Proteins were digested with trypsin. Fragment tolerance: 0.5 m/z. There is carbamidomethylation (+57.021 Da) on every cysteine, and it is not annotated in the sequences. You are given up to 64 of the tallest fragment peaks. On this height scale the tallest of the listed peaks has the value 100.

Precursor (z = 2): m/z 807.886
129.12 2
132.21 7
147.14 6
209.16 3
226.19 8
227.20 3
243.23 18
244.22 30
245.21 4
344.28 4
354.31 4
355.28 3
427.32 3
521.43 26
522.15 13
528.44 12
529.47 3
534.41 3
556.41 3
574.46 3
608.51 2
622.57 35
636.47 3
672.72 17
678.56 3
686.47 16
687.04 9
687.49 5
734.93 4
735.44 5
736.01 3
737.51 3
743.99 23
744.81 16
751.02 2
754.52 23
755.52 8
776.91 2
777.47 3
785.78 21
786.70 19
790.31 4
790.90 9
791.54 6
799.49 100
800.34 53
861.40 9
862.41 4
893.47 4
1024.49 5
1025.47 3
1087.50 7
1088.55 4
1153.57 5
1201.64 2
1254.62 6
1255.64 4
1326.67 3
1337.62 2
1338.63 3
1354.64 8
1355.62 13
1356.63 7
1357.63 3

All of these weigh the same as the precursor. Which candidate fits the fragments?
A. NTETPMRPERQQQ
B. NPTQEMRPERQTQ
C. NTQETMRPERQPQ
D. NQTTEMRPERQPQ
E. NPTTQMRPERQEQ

The answer is D. Compare the matched b and y ions: 5 for A, 3 for B, 14 for C, 16 for D and 6 for E.

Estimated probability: 0.99
Fragment annotation: {"129.12": "y1-H2O", "147.14": "y1", "243.23": "b2", "244.22": "y2", "344.28": "b3", "354.31": "y3-H2O", "427.32": "b4-H2O", "521.43": "y8^2", "528.44": "y4", "529.47": "y4 M+1", "556.41": "b5-H2O", "574.46": "b5", "622.57": "b10^2", "636.47": "y10^2", "686.47": "b11^2", "687.04": "y11^2", "737.51": "y6-NH3", "751.02": "y12^2", "754.52": "y6", "755.52": "y6 M+1", "861.40": "b7", "862.41": "b7 M+1", "893.47": "y7-NH3", "1024.49": "y8-NH3", "1025.47": "y8-NH3 M+1", "1087.50": "b9", "1088.55": "b9 M+1", "1153.57": "y9-NH3", "1254.62": "y10-NH3", "1255.64": "y10-NH3 M+1", "1355.62": "y11-NH3", "1356.63": "y11-NH3 M+1"}